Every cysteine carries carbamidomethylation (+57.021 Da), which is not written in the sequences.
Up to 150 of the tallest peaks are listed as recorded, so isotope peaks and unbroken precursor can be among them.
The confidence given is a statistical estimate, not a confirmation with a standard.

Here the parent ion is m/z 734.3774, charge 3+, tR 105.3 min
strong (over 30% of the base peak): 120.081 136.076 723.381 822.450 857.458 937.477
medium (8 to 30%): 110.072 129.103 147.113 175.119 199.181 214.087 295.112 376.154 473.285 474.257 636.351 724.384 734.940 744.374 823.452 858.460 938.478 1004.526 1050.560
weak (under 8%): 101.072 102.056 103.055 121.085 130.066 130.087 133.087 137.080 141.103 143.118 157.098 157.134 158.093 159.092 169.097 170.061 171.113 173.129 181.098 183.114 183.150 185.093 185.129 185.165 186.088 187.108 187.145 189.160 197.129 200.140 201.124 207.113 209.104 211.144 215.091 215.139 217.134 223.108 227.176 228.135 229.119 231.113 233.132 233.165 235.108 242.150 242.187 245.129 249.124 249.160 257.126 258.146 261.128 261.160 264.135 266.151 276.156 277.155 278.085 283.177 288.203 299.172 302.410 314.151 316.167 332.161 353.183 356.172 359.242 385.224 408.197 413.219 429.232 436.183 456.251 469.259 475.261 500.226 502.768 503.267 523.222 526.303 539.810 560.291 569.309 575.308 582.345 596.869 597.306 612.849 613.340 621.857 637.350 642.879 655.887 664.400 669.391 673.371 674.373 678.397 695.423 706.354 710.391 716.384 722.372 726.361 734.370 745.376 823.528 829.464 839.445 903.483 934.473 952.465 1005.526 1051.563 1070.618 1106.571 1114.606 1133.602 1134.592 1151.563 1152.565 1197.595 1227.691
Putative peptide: FPSPPAFIFM[Oxidation]IDVSYNAIR [99%]
Elemental formula: C105H153N23O27S | Calculated mass: 2200.1027 Da | Error: +3.5 ppm | Source protein: Protein transport protein Sec24C (SEC24C, P53992) | Organism: Homo sapiens | Observed mass: 2200.110 Da | Stretches of unproven order: F1-P2, P4-A6
Peak labels:
175.119,y1 +R
288.203,y2 +I
359.242,y3 +A
473.285,y4 +N
636.351,y5 +Y
723.381,y6 +S
822.450,y7 +V
937.477,y8 +D
1050.560,y9 +I
1197.595,y10 +M[Oxidation]
245.129,b2 +FP
332.161,b3 +S
597.306,b6 +PPA
744.374,b7 +F
857.458,b8 +I
1004.526,b9 +F
1151.563,b10 +M[Oxidation]
158.093,y1-NH3
706.354,y6-NH3
1133.602,y10-CH4SO
314.151,b3-H2O
726.361,b7-H2O
839.445,b8-H2O
217.134,a2
569.309,a6
716.384,a7
829.464,a8
141.103,internal PA-CO
157.098,internal PS-CO
157.134,internal AI-CO
169.097,internal PA
185.093,internal PS
185.129,internal AI
186.088,internal NA
187.108,internal VS
201.124,internal ID-CO
229.119,internal ID
233.132,internal M[Oxidation]I-CO
233.165,internal FI-CO
261.128,internal M[Oxidation]I
261.160,internal FI
266.151,internal PPA
295.112,internal FM[Oxidation]
299.172,internal NAI
316.167,internal PAF
353.183,internal SPPA
376.154,internal M[Oxidation]ID
408.197,internal IFM[Oxidation]
413.219,internal PPAF
436.183,internal SYNA
523.222,internal FM[Oxidation]ID
526.303,internal PPAFI
673.371,internal PPAFIF
120.081,F immonium
136.076,Y immonium
121.085,F immonium iso1
137.080,Y immonium iso1
637.350,y5 iso1
674.373,internal PPAFIF iso1
724.384,y6 iso1
745.376,b7 iso1
823.452,y7 iso1
858.460,b8 iso1
938.478,y8 iso1
1005.526,b9 iso1
1051.563,y9 iso1
1152.565,b10 iso1

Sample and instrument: The analysed material came from Homo sapiens. Conditions of this sample: strain: U2OS; material: cells; treatment: MG132 (proteasome inhibitor); dose: 10 µM; time: 4 h; medium: DMEM with 10% fetal bovine serum; extract: diGly (K-ε-GG) antibody enrichment; fraction: pool P1. Enzyme: trypsin. Instrument: Q Exactive (fragmentation by HCD).